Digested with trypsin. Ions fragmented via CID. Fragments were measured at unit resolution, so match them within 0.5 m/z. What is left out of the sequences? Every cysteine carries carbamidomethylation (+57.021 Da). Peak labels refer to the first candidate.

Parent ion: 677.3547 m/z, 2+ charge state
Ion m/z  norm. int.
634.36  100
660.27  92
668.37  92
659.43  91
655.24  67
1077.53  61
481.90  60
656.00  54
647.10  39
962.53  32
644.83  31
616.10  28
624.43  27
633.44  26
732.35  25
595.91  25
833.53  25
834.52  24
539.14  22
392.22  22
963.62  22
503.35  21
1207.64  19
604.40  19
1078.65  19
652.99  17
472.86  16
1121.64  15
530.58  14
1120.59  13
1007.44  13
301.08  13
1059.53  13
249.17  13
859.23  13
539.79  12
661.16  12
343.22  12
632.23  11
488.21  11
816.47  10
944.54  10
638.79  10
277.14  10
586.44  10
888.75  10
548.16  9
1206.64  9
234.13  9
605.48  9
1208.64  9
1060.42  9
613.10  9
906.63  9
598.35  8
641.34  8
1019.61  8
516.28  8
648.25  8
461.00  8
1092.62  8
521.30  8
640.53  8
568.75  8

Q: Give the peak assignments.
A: y2 +SK (234.13), y4 +RI (503.35), y5 +T (604.40), y7 +TQ (833.53), y8 +E (962.53), y8^2+ (481.90), y9 +D (1077.53), b2 +YL (277.14), b3 +D (392.22), b4 +E (521.30), b8 (1007.44), b9 +I (1120.59), b10 +S (1207.64), y7-17 (816.47), y8-18 (944.54), y9-18 (1059.53), a2 (249.17), a9 (1092.62), b6-18 or y6 (732.35), p-18^2+ (668.37), y5 M+1 (605.48), y8 M+1 (963.62), y9-18 M+1 (1060.42), y9 M+1 (1078.65), b10 M+1 (1208.64)

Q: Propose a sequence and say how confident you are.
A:
1. YLDETQTRISK	confident

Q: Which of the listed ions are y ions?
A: y2, y4, y5, y7, y8 and y9.

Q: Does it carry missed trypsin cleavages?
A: After R8; 1 in total.

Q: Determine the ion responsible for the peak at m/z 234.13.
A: Peak at m/z 234.13, assigned y2: the last 2 residues (SK), charge 1+.

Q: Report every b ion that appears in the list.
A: b2, b3, b4, b8, b9 and b10.